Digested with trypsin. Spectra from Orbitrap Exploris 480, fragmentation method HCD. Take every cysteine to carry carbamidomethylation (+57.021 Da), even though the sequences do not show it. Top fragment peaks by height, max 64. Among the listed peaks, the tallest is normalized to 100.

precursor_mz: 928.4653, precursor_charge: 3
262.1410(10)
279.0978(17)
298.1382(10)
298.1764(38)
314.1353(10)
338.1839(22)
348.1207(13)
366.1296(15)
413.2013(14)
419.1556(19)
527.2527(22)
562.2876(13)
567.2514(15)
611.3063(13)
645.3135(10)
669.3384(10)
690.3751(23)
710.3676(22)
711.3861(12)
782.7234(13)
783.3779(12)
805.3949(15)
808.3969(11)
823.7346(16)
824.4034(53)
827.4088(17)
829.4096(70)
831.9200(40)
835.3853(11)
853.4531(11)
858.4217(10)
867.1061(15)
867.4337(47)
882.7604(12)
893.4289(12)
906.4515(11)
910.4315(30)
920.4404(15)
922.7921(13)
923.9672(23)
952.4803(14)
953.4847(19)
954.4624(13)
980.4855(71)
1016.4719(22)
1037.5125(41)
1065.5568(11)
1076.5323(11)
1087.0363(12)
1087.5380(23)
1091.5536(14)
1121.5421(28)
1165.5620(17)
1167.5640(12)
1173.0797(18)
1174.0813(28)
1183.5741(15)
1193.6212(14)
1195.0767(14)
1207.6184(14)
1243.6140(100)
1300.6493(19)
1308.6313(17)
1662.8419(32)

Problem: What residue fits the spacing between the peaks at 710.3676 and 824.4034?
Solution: Gap of 114.0358 observed, consistent with residue mass 114.0429 for asparagine (N).

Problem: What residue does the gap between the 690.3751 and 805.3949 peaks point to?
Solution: The gap is 115.0198, which matches aspartate (D), residue mass 115.0269.

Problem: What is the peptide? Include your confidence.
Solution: SPLPSEVNPEAPSGLDQLFDKATQDK (0.99)

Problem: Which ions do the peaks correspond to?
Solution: y(2) = 262.14, y(5) = 562.29, y(6) = 690.38, y(7) = 805.39, y(8) = 952.48, y(9) = 1065.56, y(10) = 1193.62, y(11) = 1308.63, y(15) = 1662.84, y(15)++ = 831.92, y(16)++ = 867.43, y(18)++ = 980.49, y(19)++ = 1037.51, y(20)++ = 1087.04, y(22)++ = 1195.08, y(23)++ = 1243.61, y(23)+++ = 829.41, y(24)+++ = 867.11, b(3) = 298.18, b(6) = 611.31, b(7) = 710.37, b(8) = 824.40, b(11) = 1121.54, y(16)-H2O++ = 858.42, precursor-NH3+++ = 922.79, int. PEA = 298.14, int. PSE = 314.14, int. PSEV = 413.20, y(20)++ 13C = 1087.54